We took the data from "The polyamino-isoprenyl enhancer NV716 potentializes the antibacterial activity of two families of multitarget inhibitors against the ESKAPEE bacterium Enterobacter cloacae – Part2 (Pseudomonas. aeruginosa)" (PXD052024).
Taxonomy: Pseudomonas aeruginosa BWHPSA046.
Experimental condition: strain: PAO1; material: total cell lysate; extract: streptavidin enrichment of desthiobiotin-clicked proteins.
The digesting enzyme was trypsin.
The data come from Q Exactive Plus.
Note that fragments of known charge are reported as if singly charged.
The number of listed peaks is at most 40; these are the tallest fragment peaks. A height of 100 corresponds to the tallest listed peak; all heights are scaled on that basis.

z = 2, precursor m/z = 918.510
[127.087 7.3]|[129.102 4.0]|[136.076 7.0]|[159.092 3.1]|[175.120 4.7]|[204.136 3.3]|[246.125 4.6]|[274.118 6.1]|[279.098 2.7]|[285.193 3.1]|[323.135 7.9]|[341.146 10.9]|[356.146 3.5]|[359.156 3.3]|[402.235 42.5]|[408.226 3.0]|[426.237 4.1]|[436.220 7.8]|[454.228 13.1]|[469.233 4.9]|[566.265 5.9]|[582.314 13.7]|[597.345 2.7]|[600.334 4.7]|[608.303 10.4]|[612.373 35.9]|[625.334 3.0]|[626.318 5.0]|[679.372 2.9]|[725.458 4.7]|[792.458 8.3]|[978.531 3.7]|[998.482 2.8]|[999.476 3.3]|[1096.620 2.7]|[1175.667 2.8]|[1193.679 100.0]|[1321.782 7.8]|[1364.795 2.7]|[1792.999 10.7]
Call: EAGTLK(+43.01)PEELLPIPTGK (confidence 90%)
Modified residues: carbamylation on K6; Formula: C82H138N20O27; Monoisotopic mass: 1835.0040 Da; Bond coverage: 9 of 16; Precursor neutral mass: 1835.005 Da; Residues the ladder does not order: E1-T4, P12-I13, P14-T15, G16-K17
Assignments:
y2	204.136
y4	402.235
y6	612.373
y7	725.458
y10	1096.620
y11	1193.679
y11++	597.345
y12	1364.795
b4	359.156
b9	998.482
y1-H2O	129.102
y11-H2O	1175.667
b4-H2O	341.146
b5-H2O	454.228
b6-H2O	625.334
b6-NH3	626.318
int(LK(+43.01))	285.193
int(PEE)	356.146
int(PEEL)	469.233
int(PEELL)	582.314
int(PEELLP)	679.372